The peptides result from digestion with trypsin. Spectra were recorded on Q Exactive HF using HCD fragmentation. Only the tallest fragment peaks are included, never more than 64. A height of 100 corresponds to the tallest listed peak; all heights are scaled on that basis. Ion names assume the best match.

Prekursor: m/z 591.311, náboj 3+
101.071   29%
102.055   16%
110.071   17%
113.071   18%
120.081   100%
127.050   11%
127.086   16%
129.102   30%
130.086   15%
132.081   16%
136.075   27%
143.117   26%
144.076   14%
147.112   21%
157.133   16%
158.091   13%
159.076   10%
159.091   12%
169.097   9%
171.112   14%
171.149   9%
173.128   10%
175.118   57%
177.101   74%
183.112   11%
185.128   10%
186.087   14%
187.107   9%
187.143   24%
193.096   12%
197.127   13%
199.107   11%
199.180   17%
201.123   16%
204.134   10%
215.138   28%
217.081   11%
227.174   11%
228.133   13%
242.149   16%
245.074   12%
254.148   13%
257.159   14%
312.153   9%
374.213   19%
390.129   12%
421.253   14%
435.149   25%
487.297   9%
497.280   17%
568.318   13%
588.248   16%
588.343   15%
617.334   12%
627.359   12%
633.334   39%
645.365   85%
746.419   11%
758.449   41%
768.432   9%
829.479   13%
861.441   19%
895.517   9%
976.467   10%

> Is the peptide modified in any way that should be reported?
No modifications to list.

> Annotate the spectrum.
101.071 = immonium Q, 102.055 = immonium E, 158.091 = y1-NH3, 175.118 = y1, 187.143 = a2, 197.127 = b2-H2O, 215.138 = b2, 242.149 = internal AIG, 312.153 = b3-H2O, 374.213 = y3, 487.297 = y4, 588.248 = b5, 588.343 = y5, 627.359 = y6-H2O, 645.365 = y6, 758.449 = y7, 829.479 = y8

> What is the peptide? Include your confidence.
1. ITDEELNQAIGTIAQR [0.99]

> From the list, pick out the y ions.
y1, y3, y4, y5, y6, y7 and y8.